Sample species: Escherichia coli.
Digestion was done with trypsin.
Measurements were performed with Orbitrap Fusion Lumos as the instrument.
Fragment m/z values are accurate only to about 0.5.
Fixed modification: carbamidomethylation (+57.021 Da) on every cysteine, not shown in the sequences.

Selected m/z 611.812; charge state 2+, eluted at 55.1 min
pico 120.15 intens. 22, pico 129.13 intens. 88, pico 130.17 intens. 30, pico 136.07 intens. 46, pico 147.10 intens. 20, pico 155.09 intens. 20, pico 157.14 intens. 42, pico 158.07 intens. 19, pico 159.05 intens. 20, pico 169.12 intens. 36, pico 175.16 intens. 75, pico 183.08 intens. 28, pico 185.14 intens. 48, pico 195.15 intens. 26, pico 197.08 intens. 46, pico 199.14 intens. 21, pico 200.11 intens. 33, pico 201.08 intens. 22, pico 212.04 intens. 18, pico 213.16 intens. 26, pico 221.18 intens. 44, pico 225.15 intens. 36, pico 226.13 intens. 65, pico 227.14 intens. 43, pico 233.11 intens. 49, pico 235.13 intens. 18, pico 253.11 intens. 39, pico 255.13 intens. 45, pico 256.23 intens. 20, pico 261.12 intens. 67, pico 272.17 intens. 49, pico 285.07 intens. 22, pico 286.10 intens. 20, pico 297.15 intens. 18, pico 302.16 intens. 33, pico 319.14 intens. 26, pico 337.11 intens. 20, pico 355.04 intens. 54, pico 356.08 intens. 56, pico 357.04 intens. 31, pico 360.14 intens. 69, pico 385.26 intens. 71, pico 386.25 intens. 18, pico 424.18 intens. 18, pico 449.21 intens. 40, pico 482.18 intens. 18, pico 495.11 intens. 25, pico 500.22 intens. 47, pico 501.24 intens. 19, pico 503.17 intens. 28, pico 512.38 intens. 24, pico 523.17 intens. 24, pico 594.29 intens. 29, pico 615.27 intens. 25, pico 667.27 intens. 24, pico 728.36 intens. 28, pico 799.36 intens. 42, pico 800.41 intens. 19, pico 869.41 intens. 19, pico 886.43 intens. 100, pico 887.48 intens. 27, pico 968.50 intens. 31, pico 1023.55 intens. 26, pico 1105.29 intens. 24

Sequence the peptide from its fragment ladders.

Precursor m/z 611.812, charge 2+, neutral mass 1221.609 Da.

y ions in order from the C-terminus, measured from water plus a proton (19.018):
y1 175.16: +156.14 = R
y2 272.17: +97.01 = P
y3 385.26: +113.09 = L/I
y4 500.22: +114.96 = D
y5 615.27: +115.05 = D
y6 728.36: +113.09 = L/I
y7 799.36: +71.00 = A
y8 886.43: +87.07 = S
y9 1023.55: +137.12 = H
Delta mass, final y ion to intact peptide (MH+): 199.07 = a gap (could be A + K/Q, in either order)

b ladder as read from the N-terminus, with a proton (1.007) as the base:
b2 200.11: +199.10 = a gap (could be A + K/Q, in either order)
b3 337.11: +137.00 = H
b4 424.18: +87.07 = S
b5 495.11: +70.93 = A

So far the sequence reads <199.10>HSALDDLPR, with masses in place of the unread parts. Mass does not tell L from I, so L stands for either.

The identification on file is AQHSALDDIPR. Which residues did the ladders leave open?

199.10: AQ, 199.096 by calculation
The peptide's calculated mass is 1221.610 Da.

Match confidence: 99%
Interpreted peaks: 175.16 = y1 | 272.17 = y2 | 385.26 = y3 | 500.22 = y4 | 615.27 = y5 | 728.36 = y6 | 799.36 = y7 | 886.43 = y8 | 1023.55 = y9 | 512.38 = y9^2 | 200.11 = b2 | 337.11 = b3 | 424.18 = b4 | 495.11 = b5 | 157.14 = y1-H2O | 482.18 = y4-H2O | 869.41 = y8-NH3 | 183.08 = b2-NH3 | 319.14 = b3-H2O | 386.25 = y3 iso1 | 501.24 = y4 iso1 | 800.41 = y7 iso1 | 887.48 = y8 iso1